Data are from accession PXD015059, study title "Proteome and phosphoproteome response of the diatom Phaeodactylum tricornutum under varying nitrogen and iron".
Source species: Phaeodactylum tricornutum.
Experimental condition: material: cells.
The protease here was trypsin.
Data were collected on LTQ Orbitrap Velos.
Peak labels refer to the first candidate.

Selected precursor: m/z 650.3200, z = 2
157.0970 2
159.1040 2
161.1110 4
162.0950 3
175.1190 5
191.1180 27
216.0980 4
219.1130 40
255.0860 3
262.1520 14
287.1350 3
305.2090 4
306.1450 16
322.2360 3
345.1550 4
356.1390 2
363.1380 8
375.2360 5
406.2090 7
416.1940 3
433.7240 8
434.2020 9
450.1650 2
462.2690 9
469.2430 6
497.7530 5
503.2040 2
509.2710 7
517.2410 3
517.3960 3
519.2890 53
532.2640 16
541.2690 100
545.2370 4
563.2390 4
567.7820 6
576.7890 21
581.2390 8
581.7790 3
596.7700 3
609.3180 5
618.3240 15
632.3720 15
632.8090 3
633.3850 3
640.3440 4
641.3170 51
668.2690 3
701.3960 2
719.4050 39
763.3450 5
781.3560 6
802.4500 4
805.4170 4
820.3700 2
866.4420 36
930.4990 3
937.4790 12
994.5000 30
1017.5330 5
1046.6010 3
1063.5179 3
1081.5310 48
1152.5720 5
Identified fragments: 175.12 y1; 191.12 a2; 216.10 int(ASG); 219.11 b2; 262.15 y2; 287.14 int(ASGA); 306.15 b3; 345.16 b4-H2O; 375.24 y3; 406.21 a5; 416.19 b5-H2O; 433.72 y8²⁺; 434.20 b5; 462.27 y4; 469.24 y9²⁺; 497.75 y10²⁺; 509.27 y11-CH4SO²⁺; 517.24 b6-CH4SO; 519.29 y5; 532.26 y11-H2O²⁺; 541.27 y11²⁺; 567.78 y12-H2O²⁺; 576.79 y12²⁺; 581.24 b6; 618.32 prec-CH4SO²⁺; 632.37 y6; 641.32 prec-H2O²⁺; 668.27 b7; 701.40 y7-H2O; 719.41 y7; 763.35 b8-H2O; 781.36 b8; 820.37 b9-H2O; 866.44 y8; 930.50 y10-CH4SO; 937.48 y9; 994.50 y10; 1017.53 y11-CH4SO; 1063.52 y11-H2O; 1081.53 y11; 1152.57 y12
Matches:
* FASGAM(ox)SLGSISR | 99%
PTMs: oxidation on M6
Share of listed intensity explained: 90%